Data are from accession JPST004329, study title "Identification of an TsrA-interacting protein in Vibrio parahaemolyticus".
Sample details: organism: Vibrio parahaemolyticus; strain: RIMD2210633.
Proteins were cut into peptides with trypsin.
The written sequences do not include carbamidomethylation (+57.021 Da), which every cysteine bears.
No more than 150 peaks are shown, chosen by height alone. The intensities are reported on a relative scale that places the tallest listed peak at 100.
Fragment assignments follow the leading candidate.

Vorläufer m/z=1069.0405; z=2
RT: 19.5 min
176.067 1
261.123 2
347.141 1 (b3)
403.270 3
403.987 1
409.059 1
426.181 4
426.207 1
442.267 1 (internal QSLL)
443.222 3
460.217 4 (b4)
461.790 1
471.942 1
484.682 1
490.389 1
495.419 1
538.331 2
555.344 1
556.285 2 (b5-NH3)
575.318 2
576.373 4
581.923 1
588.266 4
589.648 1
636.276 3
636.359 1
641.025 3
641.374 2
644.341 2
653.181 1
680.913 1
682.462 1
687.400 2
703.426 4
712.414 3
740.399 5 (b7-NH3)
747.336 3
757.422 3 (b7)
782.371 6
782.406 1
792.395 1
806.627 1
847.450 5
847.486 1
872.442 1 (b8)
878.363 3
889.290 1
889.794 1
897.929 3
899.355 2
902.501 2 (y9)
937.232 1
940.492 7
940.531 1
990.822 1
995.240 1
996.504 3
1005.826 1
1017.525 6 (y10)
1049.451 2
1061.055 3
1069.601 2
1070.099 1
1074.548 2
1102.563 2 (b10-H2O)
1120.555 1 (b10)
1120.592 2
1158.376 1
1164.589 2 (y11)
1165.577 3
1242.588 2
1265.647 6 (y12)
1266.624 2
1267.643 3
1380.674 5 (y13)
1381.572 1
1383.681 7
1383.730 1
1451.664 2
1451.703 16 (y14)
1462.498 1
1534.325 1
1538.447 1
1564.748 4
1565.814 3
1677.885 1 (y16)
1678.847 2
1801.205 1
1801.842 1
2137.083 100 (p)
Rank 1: MQSLLLADTFDEAQATALAK
P(correct): 0.90
Modifications: none
Calculated mass: 2136.0773 Da
Mass error: -5.1 ppm
Explained intensity: 56%
Backbone bonds with an ion: 8 of 19
Measured neutral mass: 2136.066 Da
Residues the ladder does not order: M1-S3, E12-K20